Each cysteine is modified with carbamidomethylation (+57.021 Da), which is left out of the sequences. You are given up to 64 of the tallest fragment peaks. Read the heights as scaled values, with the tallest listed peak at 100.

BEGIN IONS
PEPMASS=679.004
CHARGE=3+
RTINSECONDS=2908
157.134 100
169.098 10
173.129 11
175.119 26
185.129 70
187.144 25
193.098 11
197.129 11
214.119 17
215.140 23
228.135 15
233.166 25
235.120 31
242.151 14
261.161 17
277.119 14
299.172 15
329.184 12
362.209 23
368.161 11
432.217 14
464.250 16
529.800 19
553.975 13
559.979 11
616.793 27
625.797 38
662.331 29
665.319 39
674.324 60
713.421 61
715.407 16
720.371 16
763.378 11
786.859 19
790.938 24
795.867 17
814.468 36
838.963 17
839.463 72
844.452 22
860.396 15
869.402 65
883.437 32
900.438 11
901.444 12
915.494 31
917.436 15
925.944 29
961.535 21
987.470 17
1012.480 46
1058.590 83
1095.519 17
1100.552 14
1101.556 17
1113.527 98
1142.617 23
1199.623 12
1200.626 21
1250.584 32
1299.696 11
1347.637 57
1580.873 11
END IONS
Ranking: {"ALIFENPHTEYTMEALR": "firm"}
Modifications: none | Molecular formula: C91H139N23O28S | Calculated monoisotopic mass: 2033.9881 Da | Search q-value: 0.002 | Termini: one end was not made by the enzyme | Order not shown by the fragments: A1-L2, E5-N6, T12-L16
Peak identities: 157.134 -> a2; 175.119 -> y1; 185.129 -> b2; 233.166 -> int IF-CO; 235.120 -> int PH; 261.161 -> int IF; 277.119 -> int FE; 616.793 -> y10-H2O++; 625.797 -> y10++; 665.319 -> y11-H2O++; 674.324 -> y11++; 720.371 -> y6; 786.859 -> y13-H2O++; 795.867 -> y13++; 860.396 -> y14-H2O++; 869.402 -> y14++; 883.437 -> y7; 917.436 -> y15-NH3++; 925.944 -> y15++; 1012.480 -> y8; 1095.519 -> y9-H2O; 1113.527 -> y9; 1250.584 -> y10; 1347.637 -> y11

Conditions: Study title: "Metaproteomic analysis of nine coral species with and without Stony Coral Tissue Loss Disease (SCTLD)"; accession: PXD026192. Experimental condition: organism: Meandrina meandrites; material: coral nubbin (tissue with skeleton). Protease for the digest: trypsin. The measurements were made on Orbitrap Fusion Lumos.